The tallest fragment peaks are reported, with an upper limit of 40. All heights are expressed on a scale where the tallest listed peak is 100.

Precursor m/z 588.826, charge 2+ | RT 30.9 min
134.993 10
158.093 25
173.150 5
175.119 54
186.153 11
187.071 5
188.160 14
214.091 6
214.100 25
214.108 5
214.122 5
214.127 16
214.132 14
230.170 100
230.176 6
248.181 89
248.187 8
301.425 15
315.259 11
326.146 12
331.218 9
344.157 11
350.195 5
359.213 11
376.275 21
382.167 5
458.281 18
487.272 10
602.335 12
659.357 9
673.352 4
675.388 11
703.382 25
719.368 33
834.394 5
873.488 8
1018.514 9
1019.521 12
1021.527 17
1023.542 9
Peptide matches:
#1 (+229.16)-LDSGTLGER: 99%
PTMs: a TMT 6/10/11-plex tag on the N-terminus
Calculated mass: 1175.6349 Da
Intensity explained: 46%
Bonds covered: 6 of 8
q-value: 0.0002
Precursor neutral mass: 1175.637 Da
Order not fixed by the main ion series: S3-G4, L6-G7
Peaks accounted for: 175.119 [y1 +R]; 719.368 [y7]; 834.394 [y8 +D]; 458.281 [b2 +(+229.16)-LD]; 602.335 [b4 +SG]; 703.382 [b5 +T]; 873.488 [b7 +LG]; 158.093 [y1-NH3]; 344.157 [y3-NH3]; 315.259 [a1]; 675.388 [a5]; 230.170 [whole tag]

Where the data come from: Sampled organism(s): Mus musculus. Proteolytic enzyme: trypsin. Data were collected with HCD fragmentation on Q Exactive HF.